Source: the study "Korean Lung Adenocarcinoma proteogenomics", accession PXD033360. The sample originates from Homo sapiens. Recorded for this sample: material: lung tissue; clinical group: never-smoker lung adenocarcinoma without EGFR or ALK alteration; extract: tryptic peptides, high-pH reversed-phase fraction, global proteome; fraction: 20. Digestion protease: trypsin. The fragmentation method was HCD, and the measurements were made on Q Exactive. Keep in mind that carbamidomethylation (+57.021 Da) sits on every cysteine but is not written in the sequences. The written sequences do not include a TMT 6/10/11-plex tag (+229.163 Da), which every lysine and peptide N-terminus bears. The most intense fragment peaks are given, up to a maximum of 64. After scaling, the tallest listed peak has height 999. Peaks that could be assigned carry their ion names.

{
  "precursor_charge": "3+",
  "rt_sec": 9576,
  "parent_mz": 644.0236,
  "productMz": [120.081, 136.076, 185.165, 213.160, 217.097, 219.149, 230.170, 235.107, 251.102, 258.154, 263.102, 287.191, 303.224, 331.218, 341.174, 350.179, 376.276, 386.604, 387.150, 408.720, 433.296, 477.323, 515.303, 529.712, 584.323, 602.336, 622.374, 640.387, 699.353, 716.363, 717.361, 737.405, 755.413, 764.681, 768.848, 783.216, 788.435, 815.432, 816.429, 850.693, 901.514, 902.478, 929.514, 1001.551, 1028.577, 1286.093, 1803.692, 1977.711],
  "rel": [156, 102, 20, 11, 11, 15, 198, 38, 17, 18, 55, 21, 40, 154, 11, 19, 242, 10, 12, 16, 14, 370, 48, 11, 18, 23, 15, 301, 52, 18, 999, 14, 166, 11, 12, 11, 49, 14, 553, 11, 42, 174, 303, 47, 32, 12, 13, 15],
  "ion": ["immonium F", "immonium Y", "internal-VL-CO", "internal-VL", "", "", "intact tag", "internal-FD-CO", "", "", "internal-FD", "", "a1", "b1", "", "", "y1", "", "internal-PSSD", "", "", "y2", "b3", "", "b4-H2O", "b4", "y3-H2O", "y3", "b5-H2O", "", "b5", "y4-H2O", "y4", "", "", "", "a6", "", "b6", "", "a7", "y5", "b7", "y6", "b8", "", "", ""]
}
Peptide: TPSSDVLVFDYTK
Reliability: almost certain, 99%
Modifications: only the fixed ones; Calculated mass: 1929.0501 Da; Mass error: -0.6 ppm; Explained intensity: 94%; Backbone bonds with an ion: 11 of 12; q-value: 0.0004